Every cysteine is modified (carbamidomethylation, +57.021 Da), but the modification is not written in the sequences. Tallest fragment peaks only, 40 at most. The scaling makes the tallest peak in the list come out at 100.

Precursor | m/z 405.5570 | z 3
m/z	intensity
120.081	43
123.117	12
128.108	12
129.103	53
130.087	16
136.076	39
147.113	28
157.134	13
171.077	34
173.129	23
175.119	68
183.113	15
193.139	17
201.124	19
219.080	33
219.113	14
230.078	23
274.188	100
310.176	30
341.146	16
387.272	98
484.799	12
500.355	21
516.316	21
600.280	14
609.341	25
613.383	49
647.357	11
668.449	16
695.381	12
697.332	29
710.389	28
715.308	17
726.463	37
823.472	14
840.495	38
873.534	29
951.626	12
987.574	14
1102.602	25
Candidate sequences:
1) DMKPENLLVR, probability 0.99
Monoisotopic mass: 1213.6489 Da | Precursor error: +0.2 ppm | Intensity explained: 37% | Bonds covered: 6 of 9 | Protein: Protein kinase, putative (Tb03.27F10.890, Q57WV2) | Organism: Trypanosoma brucei | Neutral mass: 1213.649 Da
Annotated peaks:
175.119 y1
219.080 a2
274.188 y2
341.146 internal-PEN
387.272 y3
484.799 y8^2
500.355 y4
715.308 b6
823.472 y7-NH3
840.495 y7

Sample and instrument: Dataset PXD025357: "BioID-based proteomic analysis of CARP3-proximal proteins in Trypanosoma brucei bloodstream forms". The sample was sourced from Trypanosoma brucei. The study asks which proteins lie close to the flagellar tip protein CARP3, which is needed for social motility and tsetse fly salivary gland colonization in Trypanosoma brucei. The sample: material: cells; time: bloodstream form. The peptides result from digestion with trypsin. Recorded on Q Exactive. Multiply charged fragments may be listed at their singly charged m/z, since the data were charge-deconvoluted.